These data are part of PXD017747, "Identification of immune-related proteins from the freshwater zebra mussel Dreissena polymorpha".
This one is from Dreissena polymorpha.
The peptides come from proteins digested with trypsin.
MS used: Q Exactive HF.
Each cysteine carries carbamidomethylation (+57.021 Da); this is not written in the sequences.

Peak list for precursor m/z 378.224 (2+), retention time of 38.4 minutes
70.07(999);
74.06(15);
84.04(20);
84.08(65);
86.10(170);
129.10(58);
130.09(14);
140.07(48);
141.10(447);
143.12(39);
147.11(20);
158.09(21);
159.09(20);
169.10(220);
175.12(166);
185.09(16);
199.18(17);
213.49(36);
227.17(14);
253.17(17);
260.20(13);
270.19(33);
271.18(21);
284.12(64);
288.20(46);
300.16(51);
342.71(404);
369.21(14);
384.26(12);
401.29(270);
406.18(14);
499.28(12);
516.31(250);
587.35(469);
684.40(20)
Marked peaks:
70.07 → Imm-P
86.10 → Imm-L/I
141.10 → a(2)
158.09 → y(1)-NH3
169.10 → b(2)
175.12 → y(1)
199.18 → internal LI-CO
227.17 → internal LI
270.19 → y(2)-H2O
271.18 → y(2)-NH3
284.12 → internal PAD
288.20 → y(2)
300.16 → internal ADL
342.71 → y(6)++
384.26 → y(3)-NH3
401.29 → y(3)
499.28 → y(4)-NH3
516.31 → y(4)
587.35 → y(5)
684.40 → y(6)
Shortlist:
- APADLIR: 0.50
- APADIIR: 0.50
I/L variants: identical fragment masses.